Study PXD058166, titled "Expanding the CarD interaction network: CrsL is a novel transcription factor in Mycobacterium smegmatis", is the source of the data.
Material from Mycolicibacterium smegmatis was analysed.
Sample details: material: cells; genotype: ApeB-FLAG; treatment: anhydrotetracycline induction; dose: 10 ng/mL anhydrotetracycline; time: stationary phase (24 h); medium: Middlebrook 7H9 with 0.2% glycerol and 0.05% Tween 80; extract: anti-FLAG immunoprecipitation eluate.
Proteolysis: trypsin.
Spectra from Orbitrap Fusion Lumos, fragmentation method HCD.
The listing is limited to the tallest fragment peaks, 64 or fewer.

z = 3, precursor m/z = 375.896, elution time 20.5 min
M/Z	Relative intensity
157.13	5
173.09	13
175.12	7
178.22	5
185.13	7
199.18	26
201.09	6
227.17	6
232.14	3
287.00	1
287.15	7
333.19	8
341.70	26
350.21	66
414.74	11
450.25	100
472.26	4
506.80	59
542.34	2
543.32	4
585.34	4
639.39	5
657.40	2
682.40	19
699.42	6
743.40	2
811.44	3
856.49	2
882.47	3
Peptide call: ILAEPLRTGR
Estimated probability: 99%
Modified residues: none
Molecular formula: C49H88N16O14
Monoisotopic mass: 1124.6666 Da
Share of listed intensity explained: 93%
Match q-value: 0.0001
Source protein: RemO protein (MSMEG_4962, A0R226)
Position in protein: 313-322
Order taken from the database: P5-R7
Peak annotations: 157.13 -> internal LA-CO, 173.09 -> internal AE-CO, 175.12 -> y(1), 185.13 -> internal LA, 199.18 -> a(2), 201.09 -> internal AE, 227.17 -> b(2), 232.14 -> y(2), 333.19 -> y(3), 341.70 -> y(6)-NH3^2+, 350.21 -> y(6)^2+, 414.74 -> y(7)^2+, 450.25 -> y(8)^2+, 472.26 -> y(4)-NH3, 506.80 -> y(9)^2+, 585.34 -> y(5)-NH3, 682.40 -> y(6)-NH3, 699.42 -> y(6), 811.44 -> y(7)-NH3, 882.47 -> y(8)-NH3